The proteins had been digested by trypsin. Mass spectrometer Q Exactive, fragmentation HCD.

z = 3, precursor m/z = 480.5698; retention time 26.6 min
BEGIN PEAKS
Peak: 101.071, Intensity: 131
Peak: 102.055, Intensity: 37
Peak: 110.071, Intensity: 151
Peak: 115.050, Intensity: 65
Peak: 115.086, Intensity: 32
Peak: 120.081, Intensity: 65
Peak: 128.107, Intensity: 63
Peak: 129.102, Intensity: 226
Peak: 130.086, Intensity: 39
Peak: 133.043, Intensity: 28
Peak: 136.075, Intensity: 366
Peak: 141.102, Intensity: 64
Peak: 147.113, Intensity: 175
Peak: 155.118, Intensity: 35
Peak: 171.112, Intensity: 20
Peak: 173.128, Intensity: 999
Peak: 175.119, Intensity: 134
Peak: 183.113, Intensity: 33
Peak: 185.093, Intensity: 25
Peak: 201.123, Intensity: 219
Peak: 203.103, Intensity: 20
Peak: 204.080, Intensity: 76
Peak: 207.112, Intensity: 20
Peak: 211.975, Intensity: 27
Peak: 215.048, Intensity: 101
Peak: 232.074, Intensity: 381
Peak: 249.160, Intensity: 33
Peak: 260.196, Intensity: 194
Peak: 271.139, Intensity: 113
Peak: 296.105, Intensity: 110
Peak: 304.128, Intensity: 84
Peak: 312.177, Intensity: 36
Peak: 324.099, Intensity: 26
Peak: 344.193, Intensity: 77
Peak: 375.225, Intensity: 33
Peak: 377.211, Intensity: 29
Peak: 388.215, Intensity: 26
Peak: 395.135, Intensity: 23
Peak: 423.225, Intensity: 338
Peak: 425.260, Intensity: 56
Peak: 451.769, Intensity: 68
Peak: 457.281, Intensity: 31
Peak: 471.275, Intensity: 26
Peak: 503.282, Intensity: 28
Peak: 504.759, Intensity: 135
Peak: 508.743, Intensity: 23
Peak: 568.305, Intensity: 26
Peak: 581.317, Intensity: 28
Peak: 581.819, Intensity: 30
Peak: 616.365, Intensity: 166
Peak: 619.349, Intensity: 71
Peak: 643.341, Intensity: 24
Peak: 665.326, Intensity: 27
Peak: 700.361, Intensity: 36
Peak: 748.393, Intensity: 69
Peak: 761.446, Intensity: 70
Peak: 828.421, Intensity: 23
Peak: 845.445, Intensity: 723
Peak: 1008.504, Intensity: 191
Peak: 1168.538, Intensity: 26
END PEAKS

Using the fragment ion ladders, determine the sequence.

For precursor m/z 480.5698 and charge 3+: neutral mass 1438.688 Da.

Stepping through the y ions from the C-terminus, beginning from water plus a proton (19.018):
y1 175.119: +156.101 = R
y3 377.211: +202.092 = a gap that may be A + M, or T + T (this step gives no order)
y ion 619.349: +242.138 = a gap that may be E + L/I, or K + N (this step gives no order)
y ion 748.393: +129.044 = E
y ion 845.445: +97.052 = P
y ion 1008.504: +163.059 = Y
y ion 1168.538: +160.034 = C(+57.02)
Final y -> MH+: 271.16 = residues left unassigned

Reading, N- to C-terminus: [271.16]C(+57.02)YPE[242.138][202.092]R (unresolved stretches are given as masses).

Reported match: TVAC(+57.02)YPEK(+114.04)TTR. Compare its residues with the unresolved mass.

The gap of 271.16 is TVA, calculated 271.153.
The gap of 242.138 is K(+114.04), calculated 242.138.
The gap of 202.092 is TT, calculated 202.095.
Total: 1438.687 Da calculated, 1438.688 Da from the precursor.

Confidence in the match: 99%
Assignments: a2 173.128, y6 845.445, int. AC(+57.02) 232.074, imm Y 136.075, y6^2 423.225, b2 201.123, y7 1008.504, y7^2 504.759, y1 175.119, int. C(+57.02)Y-28 296.105, int. K(+114.04)T 344.193, int. AC(+57.02)-28 204.080, y4 619.349, y5 748.393, imm E 102.055, b2-18 183.113, y3 377.211, imm C(cam) 133.043, y8 1168.538, int. C(+57.02)Y 324.099, int. TT-18 185.093, y6-17 828.421, int. AC(+57.02)Y 395.135, int. TT 203.103, int. VA 171.112